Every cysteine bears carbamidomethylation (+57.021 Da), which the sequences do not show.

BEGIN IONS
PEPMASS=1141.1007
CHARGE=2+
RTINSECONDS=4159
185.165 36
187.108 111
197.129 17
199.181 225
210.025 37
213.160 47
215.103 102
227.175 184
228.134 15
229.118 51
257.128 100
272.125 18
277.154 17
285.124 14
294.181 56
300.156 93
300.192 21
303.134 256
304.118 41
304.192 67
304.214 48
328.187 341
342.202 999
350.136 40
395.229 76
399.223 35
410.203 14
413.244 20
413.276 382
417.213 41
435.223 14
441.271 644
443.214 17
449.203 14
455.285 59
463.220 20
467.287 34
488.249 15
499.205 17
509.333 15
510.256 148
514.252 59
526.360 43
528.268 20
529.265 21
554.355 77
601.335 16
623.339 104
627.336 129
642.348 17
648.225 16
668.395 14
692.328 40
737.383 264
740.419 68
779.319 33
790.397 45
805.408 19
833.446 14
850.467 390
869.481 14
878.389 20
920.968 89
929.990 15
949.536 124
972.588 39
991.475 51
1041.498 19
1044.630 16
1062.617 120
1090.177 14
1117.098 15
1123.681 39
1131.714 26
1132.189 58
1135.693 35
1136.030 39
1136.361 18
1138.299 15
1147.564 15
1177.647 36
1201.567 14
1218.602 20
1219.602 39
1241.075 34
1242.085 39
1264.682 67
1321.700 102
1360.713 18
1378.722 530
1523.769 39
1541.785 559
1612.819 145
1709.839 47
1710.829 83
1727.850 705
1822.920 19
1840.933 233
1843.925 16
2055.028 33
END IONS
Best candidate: IIDVIN(+0.98)AYGGSDLVLNLDTFK
Probability: 99%
Modified residues: deamidation on N6 | Elemental formula: C104H165N23O34 | Error: -0.9 ppm | Explained intensity: 80% | Backbone bonds with an ion: 18 of 20 | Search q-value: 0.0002 | Precursor neutral mass: 2280.187 Da | Order taken from the database: F20-K21
Peaks accounted for: VI-CO internal (185.165) | DV-CO internal (187.108) | a(2) (199.181) | VI internal (213.160) | DV internal (215.103) | b(2) (227.175) | LN internal (228.134) | ID internal (229.118) | y(2)-NH3 (277.154) | y(2) (294.181) | IN(+0.98)A internal (300.156) | IDV internal (328.187) | b(3) (342.202) | N(+0.98)AY internal (350.136) | y(3) (395.229) | VIN(+0.98)A internal (399.223) | a(4) (413.276) | b(4) (441.271) | DVIN(+0.98) internal (443.214) | IN(+0.98)AY internal (463.220) | y(4) (510.256) | a(5) (526.360) | b(5) (554.355) | y(5) (623.339) | y(6) (737.383) | b(7) (740.419) | y(7)-NH3 (833.446) | y(7) (850.467) | y(17) 2+ (920.968) | y(8) (949.536) | y(9) (1062.617) | y(10) (1177.647) | b(12)-H2O (1201.567) | y(11) (1264.682) | y(12) (1321.700) | y(13)-H2O (1360.713) | y(13) (1378.722) | y(14)-H2O (1523.769) | y(14) (1541.785) | y(15) (1612.819) | y(16)-H2O (1709.839) | y(16)-NH3 (1710.829) | y(16) (1727.850) | y(17)-H2O (1822.920) | y(17) (1840.933) | y(19) (2055.028)

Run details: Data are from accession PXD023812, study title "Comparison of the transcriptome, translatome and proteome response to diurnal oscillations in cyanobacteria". Sample origin: Synechocystis sp. PCC 6803 substr. GT-I. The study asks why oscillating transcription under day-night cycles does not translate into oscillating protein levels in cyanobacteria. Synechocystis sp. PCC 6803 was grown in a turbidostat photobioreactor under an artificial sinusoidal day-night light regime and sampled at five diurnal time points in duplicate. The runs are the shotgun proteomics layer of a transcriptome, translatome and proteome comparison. Cleavage enzyme: trypsin. Fragmentation: HCD; instrument: Q Exactive HF.